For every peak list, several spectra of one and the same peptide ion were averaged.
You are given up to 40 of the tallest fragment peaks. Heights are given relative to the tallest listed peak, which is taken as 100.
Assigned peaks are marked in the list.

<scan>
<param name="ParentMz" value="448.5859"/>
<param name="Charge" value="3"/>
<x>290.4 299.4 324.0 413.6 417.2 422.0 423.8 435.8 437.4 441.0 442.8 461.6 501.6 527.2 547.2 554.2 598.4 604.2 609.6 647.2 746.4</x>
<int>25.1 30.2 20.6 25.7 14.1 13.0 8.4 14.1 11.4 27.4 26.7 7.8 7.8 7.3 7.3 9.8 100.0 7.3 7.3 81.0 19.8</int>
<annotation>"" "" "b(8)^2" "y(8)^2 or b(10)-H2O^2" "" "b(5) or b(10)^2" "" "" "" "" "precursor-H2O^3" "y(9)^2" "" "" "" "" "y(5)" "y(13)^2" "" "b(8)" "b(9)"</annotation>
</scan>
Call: HGAGVPAGVPEKPK
Reliability: 90%
Formula: C60H98N18O17; Theoretical neutral mass: 1342.7357 Da; Residues the ladder does not order: G2-V5, P6-G8, P10-K14

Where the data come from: Source species: Danio rerio. The spectra were recorded with CID fragmentation. MS2 resolution: low (0.5 m/z tolerance).